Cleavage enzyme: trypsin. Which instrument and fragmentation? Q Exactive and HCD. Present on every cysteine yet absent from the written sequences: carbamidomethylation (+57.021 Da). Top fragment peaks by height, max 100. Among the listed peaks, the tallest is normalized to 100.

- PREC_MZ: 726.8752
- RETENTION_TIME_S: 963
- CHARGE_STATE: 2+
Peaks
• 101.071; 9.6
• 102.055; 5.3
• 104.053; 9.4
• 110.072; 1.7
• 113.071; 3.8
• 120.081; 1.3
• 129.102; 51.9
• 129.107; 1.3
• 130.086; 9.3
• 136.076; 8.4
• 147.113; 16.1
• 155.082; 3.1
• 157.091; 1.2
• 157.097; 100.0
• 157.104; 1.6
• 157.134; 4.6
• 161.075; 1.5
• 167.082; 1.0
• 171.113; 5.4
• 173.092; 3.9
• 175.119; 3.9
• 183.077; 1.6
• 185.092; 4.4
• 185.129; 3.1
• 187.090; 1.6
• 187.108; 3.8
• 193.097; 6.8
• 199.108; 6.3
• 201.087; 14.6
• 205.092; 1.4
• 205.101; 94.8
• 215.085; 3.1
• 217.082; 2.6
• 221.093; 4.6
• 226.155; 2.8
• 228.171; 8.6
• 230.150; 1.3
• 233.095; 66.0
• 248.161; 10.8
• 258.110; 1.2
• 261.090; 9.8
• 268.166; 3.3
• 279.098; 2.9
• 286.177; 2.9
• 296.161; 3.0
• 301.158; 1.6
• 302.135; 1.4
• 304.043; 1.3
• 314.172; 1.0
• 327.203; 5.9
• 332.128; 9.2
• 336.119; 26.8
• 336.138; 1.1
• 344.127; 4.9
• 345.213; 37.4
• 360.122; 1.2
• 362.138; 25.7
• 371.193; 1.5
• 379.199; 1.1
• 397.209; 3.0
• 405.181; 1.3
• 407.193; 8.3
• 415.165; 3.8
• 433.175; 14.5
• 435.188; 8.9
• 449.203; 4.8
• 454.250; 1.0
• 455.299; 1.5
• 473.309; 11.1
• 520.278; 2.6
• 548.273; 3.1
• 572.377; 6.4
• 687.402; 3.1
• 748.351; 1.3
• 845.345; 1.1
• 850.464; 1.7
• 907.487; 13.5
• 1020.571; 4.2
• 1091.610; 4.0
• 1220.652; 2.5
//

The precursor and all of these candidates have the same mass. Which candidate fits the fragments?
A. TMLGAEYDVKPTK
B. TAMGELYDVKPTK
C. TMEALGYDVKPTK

C, TMEALGYDVKPTK.

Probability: 0.99
What each peak is: 205.101 a2, 233.095 b2, 129.102 y1-18, 345.213 y3, 336.119 int GYD, 362.138 b3, 147.113 y1, 201.087 int EA, 433.175 b4, 907.487 y8, 473.309 y4, 248.161 y2, 261.090 int ME, 104.053 imm M, 130.086 y1-17, 332.128 int MEA, 435.188 int GYDV, 228.171 int VK, 136.076 imm Y, 193.097 int GY-28, 572.377 y5, 199.108 int PT, 327.203 y3-18, 171.113 int LG, 102.055 imm E, 344.127 b3-18, 449.203 int LGYD, 221.093 int GY, 157.134 int AL-28, 1020.571 y9, 1091.610 y10, 173.092 int EA-28, 415.165 b4-18, 185.129 int AL, 687.402 y6, 215.085 b2-18, 296.161 int EAL-18, 279.098 int YD, 226.155 int KP, 1220.652 y11, 850.464 y7, 183.077 int EA-18, 371.193 int EALG, 455.299 y4-18, 405.181 a4, 230.150 y2-18, 454.250 y8(2+), 314.172 int EAL